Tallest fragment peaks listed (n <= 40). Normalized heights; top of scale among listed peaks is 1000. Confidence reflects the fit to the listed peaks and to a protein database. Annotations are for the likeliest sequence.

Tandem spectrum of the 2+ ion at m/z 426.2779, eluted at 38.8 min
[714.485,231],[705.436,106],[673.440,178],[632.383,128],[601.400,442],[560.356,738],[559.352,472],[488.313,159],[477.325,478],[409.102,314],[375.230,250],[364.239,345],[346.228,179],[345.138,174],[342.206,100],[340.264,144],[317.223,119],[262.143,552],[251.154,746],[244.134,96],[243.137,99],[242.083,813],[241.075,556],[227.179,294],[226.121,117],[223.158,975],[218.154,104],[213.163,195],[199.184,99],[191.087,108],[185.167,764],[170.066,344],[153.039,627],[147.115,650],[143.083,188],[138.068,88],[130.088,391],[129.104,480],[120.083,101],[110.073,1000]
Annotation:
* 110.073 = immonium H
* 129.104 = y1-H2O
* 130.088 = y1-NH3
* 147.115 = y1
* 199.184 = int(II-CO)
* 223.158 = a2
* 227.179 = int(II)
* 244.134 = y2-H2O
* 251.154 = b2
* 262.143 = y2
* 340.264 = int(IIL)
* 342.206 = int(LID)
* 346.228 = b3-H2O
* 364.239 = b3
* 375.230 = y3
* 477.325 = b4
* 488.313 = y4
* 601.400 = y5
* 705.436 = b6
* 714.485 = y6
Candidate peptides:
* HIILIDK (prob. 0.99)
Mods: none; Chemical formula: C40H70N10O10; Cleavages seen: 6 of 6; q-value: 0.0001; Order not fixed by the main ion series: none

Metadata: Conditions of this sample: material: bacterial cells; medium: meat simulation medium; time: exponential growth phase. Digest: trypsin. Mass spectrometer Q Exactive HF-X, fragmentation HCD.